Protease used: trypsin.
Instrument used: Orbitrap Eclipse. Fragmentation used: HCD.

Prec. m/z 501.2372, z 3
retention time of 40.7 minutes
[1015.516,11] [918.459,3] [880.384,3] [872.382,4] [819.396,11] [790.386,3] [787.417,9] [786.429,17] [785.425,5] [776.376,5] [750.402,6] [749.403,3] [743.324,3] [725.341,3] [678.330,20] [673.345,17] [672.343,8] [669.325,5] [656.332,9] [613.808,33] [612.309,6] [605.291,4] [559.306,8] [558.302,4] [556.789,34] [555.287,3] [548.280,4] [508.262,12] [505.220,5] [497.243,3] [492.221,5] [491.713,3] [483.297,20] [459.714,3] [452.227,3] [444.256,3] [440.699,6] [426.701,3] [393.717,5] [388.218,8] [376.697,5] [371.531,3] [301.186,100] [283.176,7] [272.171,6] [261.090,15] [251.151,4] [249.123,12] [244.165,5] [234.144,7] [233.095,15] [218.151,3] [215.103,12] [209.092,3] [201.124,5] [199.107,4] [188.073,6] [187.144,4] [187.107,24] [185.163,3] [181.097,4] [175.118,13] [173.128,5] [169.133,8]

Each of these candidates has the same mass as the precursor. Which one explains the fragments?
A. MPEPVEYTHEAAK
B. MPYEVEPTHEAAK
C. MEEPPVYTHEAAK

MEEPPVYTHEAAK, listed as C.

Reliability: 99%
Labelled peaks: 201.124 (y2-NH3), 218.151 (y2), 233.095 (a2), 261.090 (b2), 508.262 (y9^2), 548.280 (y10-NH3^2), 555.287 (y5), 556.789 (y10^2), 612.309 (y11-H2O^2), 656.332 (y6), 819.396 (y7), 918.459 (y8), 1015.516 (y9)